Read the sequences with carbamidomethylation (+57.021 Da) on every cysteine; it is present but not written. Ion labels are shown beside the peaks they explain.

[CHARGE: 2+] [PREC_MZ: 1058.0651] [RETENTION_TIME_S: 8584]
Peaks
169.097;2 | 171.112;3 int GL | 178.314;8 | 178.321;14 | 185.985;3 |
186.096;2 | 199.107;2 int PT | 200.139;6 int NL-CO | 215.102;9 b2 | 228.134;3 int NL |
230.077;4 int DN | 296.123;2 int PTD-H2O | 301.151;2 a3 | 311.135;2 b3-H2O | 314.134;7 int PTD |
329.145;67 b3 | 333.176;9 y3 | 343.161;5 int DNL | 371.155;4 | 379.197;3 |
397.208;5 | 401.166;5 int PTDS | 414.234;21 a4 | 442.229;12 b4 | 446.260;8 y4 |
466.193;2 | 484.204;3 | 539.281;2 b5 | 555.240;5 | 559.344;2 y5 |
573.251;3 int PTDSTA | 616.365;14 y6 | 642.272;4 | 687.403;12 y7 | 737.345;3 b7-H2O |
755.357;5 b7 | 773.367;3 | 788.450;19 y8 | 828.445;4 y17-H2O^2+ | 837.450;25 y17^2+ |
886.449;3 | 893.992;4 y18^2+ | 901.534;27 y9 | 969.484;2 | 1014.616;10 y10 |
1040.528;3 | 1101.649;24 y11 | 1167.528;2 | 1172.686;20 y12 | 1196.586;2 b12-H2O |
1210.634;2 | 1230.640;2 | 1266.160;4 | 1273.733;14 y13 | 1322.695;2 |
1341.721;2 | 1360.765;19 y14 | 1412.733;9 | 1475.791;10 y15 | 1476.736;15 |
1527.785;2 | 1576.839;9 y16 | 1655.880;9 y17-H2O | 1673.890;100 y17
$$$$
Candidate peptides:
- VDNLPTDSTASILTAGLLGEK 99%
Formula: C91H155N23O34
Bond coverage: 17 of 20
Measured neutral mass: 2114.116 Da
Stretches of unproven order: V1-D2, G19-K21

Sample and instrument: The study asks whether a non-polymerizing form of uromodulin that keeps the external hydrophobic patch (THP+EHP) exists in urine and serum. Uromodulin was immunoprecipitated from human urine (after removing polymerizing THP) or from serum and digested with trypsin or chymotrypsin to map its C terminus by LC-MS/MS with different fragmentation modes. Sample details: organism: Homo sapiens; method: Orbitrap Fusion Lumos, trypsin digest, EThcD. Peptides were produced with trypsin as the protease. Fragmentation mode: HCD.